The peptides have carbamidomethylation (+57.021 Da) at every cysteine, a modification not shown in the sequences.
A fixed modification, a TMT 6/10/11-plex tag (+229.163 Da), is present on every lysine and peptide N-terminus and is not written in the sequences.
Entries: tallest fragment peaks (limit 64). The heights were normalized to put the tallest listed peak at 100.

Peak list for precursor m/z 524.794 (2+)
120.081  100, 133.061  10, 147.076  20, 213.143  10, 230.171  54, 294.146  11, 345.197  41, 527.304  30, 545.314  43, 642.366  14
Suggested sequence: DISPIFQ [99%]
Modified residues: only the fixed ones; Share of listed intensity explained: 94%; Bonds covered: 5 of 6; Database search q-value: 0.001; Protein's organism: Danio rerio; Peptide ends: one end was not made by the enzyme
Peaks accounted for: 147.08 -> y_1 | 294.15 -> y_2 | 345.20 -> b_1 | 545.31 -> b_3 | 642.37 -> b_4 | 527.30 -> b_3-H2O | 120.08 -> imm. F | 230.17 -> whole tag

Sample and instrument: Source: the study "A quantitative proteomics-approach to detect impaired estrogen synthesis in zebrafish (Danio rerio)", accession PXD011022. Organism(s): Danio rerio. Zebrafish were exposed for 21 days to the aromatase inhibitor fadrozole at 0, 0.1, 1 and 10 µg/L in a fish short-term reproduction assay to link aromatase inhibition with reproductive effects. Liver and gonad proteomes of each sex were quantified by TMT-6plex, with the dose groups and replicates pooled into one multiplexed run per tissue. Digest: trypsin. The spectra were recorded on Q Exactive.